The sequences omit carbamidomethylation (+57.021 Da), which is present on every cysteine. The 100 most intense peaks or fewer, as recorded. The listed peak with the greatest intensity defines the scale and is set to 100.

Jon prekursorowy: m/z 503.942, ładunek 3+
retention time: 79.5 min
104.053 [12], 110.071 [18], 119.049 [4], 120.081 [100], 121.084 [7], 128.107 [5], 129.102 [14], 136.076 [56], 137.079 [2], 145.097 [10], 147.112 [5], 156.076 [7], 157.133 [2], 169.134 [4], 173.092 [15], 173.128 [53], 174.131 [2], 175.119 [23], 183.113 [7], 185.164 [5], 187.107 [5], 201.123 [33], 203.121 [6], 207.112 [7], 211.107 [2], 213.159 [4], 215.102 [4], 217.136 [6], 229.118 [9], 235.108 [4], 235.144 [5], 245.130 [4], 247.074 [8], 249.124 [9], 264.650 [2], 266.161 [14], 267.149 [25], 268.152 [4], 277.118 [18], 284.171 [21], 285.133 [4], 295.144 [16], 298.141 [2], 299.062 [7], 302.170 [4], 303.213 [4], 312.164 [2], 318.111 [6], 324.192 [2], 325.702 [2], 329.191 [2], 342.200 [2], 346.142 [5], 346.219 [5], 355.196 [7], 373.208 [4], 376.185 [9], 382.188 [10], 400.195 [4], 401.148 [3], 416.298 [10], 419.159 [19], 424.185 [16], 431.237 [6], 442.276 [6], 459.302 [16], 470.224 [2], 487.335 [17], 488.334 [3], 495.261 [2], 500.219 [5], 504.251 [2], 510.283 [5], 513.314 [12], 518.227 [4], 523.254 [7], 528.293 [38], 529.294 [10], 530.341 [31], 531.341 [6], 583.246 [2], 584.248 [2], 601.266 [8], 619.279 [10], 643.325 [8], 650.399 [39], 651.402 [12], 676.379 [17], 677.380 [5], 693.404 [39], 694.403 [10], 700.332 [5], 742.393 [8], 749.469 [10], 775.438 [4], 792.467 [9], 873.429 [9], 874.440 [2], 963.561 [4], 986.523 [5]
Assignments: 175.119: y1, 346.219: y2, 459.302: y3, 530.341: y4, 693.404: y5, 792.467: y6, 201.123: b2, 302.170: b3, 373.208: b4, 619.279: b6, 329.191: y2-NH3, 442.276: y3-NH3, 513.314: y4-NH3, 676.379: y5-NH3, 775.438: y6-NH3, 183.113: b2-H2O, 355.196: b4-H2O, 601.266: b6-H2O, 700.332: b7-H2O, 173.128: a2, 318.111: int. AMD, 346.142: int. MDV, 419.159: int. TAMD, 104.053: immonium M, 136.076: immonium Y, 137.079: immonium Y isotope, 174.131: a2 isotope, 531.341: y4 isotope, 677.380: y5-NH3 isotope, 694.403: y5 isotope
Best match: TVTAMDVVYALK(carb)R
P(correct): 90%
Close rivals: none close
Elemental formula: C66H112N18O20S | Calculated mass: 1508.8021 Da | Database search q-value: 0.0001

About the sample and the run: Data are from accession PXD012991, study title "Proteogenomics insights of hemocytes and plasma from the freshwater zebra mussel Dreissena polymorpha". Sampled organism(s): Dreissena polymorpha. The digest was prepared with trypsin. The instrument was Q Exactive.